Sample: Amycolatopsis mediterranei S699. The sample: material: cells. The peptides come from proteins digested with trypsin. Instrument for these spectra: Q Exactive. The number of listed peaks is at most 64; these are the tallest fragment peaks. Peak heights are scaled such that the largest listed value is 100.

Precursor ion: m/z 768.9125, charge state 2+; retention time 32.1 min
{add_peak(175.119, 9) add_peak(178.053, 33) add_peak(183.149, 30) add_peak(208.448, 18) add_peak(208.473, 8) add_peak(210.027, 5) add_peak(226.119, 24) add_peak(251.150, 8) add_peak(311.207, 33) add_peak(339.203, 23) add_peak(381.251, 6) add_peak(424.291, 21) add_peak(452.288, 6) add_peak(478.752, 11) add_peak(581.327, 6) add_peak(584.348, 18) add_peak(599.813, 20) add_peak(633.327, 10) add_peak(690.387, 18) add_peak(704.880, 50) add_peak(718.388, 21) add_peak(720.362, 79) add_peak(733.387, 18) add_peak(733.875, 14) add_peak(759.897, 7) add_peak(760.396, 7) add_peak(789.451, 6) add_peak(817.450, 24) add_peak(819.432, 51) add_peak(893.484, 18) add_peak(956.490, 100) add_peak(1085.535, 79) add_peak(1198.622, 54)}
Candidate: AGPILEHVSTANTAR
Match probability: 0.99
Alternatives: none
Mods: none; Theoretical neutral mass: 1535.8056 Da; Matched intensity: 79%; Cleavages seen: 10 of 14; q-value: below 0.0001; Taxon: Amycolatopsis mediterranei; Neutral mass: 1535.810 Da
Fragment assignments: 175.119 (y1); 226.119 (b3); 311.207 (a4); 339.203 (b4); 381.251 (int. GPIL); 424.291 (a5); 452.288 (b5); 478.752 (y9²⁺); 581.327 (b6); 599.813 (y11²⁺); 633.327 (y6); 704.880 (y13²⁺); 718.388 (b7); 720.362 (y7); 733.387 (y14²⁺); 759.897 (prec-H2O²⁺); 760.396 (prec-NH3²⁺); 817.450 (b8); 819.432 (y8); 956.490 (y9); 1085.535 (y10); 1198.622 (y11)